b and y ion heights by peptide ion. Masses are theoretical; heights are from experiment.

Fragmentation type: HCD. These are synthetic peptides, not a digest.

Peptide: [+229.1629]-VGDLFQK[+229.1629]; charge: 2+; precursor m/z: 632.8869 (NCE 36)
329.239[30] <b1>; 376.276[32] <y1>; 386.260[8] <b2>; 501.287[100] <b3>; 504.334[26] <y2>; 614.371[23] <b4>; 651.403[26] <y3>; 761.440[21] <b5>; 764.487[59] <y4>; 879.514[7] <y5>
889.498[18] <b6>; 936.535[46] <y6>

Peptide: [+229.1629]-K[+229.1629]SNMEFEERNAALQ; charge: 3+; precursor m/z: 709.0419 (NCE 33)
147.076[100] <y1>; 260.160[25] <y2>; 394.755[50] <b3++>; 524.797[75] <b5++>; 598.331[25] <b6++>; 662.852[75] <b7++>; 727.374[50] <b8++>; 801.421[25] <y7>; 933.483[100] <b12++>; 990.025[50] <b13++>
1077.532[25] <y9>

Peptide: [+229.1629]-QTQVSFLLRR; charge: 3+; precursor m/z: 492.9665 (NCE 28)
120.081[17] <imm(F)>; 175.119[65] <y1>; 222.656[5] <y3++>; 279.198[9] <y4++>; 331.220[7] <y2>; 352.732[7] <y5++>; 358.229[10] <b1>; 396.248[16] <y6++>; 444.304[20] <y3>; 445.782[5] <y7++>
459.276[13] <b2>; 557.388[10] <y4>; 560.335[15] <y9++>; 587.335[52] <b3>; 651.890[100] <b9++>; 686.403[22] <b4>; 704.457[10] <y5>; 773.435[15] <b5>; 791.489[14] <y6>; 920.504[7] <b6>

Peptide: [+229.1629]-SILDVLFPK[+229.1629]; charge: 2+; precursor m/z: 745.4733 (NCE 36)
317.202[30] <b1>; 376.276[19] <y1>; 430.286[26] <b2>; 473.328[100] <y2>; 543.370[17] <b3>; 620.397[33] <y3>; 658.397[77] <b4>; 733.481[25] <y4>; 757.466[50] <b5>; 832.549[21] <y5>
870.550[53] <b6>; 947.576[12] <y6>; 1017.618[40] <b7>; 1060.660[7] <y7>; 1173.745[5] <y8>

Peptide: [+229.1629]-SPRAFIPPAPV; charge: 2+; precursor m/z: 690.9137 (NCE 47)
215.139[100] <y2>; 286.176[6] <y3>; 317.202[24] <b1>; 383.229[3] <y4>; 394.734[23] <b5++>; 451.276[10] <b6++>; 480.282[15] <y5>; 499.803[27] <b7++>; 548.329[6] <b8++>; 570.356[10] <b3>
641.393[6] <b4>; 788.462[15] <b5>; 901.546[8] <b6>; 1064.625[2] <y10>; 1095.651[1] <b8>

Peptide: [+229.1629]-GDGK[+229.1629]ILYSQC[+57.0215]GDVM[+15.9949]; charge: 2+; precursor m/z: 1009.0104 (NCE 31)
166.053[7] <y1>; 265.122[5] <y2>; 287.192[1] <b1>; 402.219[23] <b2>; 597.201[4] <y5>; 603.368[13] <b7++>; 646.884[5] <b8++>; 710.914[11] <b9++>; 725.259[1] <y6>; 790.929[9] <b10++>
812.291[1] <y7>; 816.498[5] <b4>; 819.440[6] <b11++>; 876.953[100] <b12++>; 926.487[30] <b13++>; 929.582[6] <b5>; 1042.666[8] <b6>; 1205.729[6] <b7>; 1292.761[1] <b8>; 1420.820[1] <b9>

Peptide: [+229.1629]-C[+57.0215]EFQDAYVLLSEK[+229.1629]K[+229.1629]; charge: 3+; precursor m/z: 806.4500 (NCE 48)
367.270[4] <y2++>; 376.276[44] <y1>; 390.201[69] <b1>; 475.308[4] <y4++>; 519.243[100] <b2>; 588.392[1] <y6++>; 666.312[39] <b3>; 733.534[8] <y2>; 794.370[13] <b4>; 862.576[2] <y3>
909.397[83] <b5>; 949.608[6] <y4>; 980.435[35] <b6>; 1062.692[3] <y5>; 1143.498[12] <b7>; 1175.776[2] <y6>; 1242.566[4] <b8>; 1274.845[1] <y7>

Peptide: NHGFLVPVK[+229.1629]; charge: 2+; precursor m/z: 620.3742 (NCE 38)
252.109[34] <b2>; 309.131[19] <b3>; 376.276[30] <y1>; 456.199[13] <b4>; 475.344[7] <y2>; 569.283[12] <b5>; 572.397[100] <y3>; 668.352[6] <b6>; 671.465[24] <y4>; 784.549[7] <y5>
931.618[4] <y6>; 988.639[5] <y7>

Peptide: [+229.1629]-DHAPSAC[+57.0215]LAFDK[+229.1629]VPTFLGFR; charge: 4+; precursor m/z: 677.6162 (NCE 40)
175.119[33] <y1>; 241.632[21] <b2++>; 277.150[19] <b3++>; 325.677[7] <b4++>; 345.197[36] <b1>; 369.193[24] <b5++>; 379.209[7] <y3>; 404.711[15] <b6++>; 482.256[84] <b2>; 484.727[22] <b7++>
492.293[6] <y4>; 541.269[2] <b8++>; 553.293[100] <b3>; 639.361[7] <y5>; 647.398[41] <y9++>; 704.911[12] <y10++>; 737.378[7] <b5>; 740.409[8] <y6>; 778.445[29] <y11++>; 808.415[16] <b6>
813.964[41] <y12++>; 837.462[60] <y7>; 870.506[14] <y13++>; 936.530[14] <y8>; 950.521[10] <y14++>; 968.446[4] <b7>; 986.040[8] <y15++>; 1029.556[7] <y16++>; 1408.815[3] <y10>

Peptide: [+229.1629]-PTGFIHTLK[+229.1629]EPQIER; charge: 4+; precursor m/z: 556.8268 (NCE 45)
175.119[50] <y1>; 304.162[6] <y2>; 417.246[5] <y3>; 428.271[19] <b2>; 441.755[4] <b6++>; 485.292[92] <b3>; 492.279[3] <b7++>; 545.304[4] <y4>; 564.832[7] <y7++>; 621.374[12] <y8++>
632.361[100] <b4>; 633.361[35] <y14+++>; 642.357[48] <y5>; 671.898[18] <y9++>; 740.428[6] <y10++>; 745.445[32] <b5>; 771.400[7] <y6>; 882.503[2] <b6>; 1128.657[2] <y7>; 1241.741[2] <y8>
1342.789[2] <y9>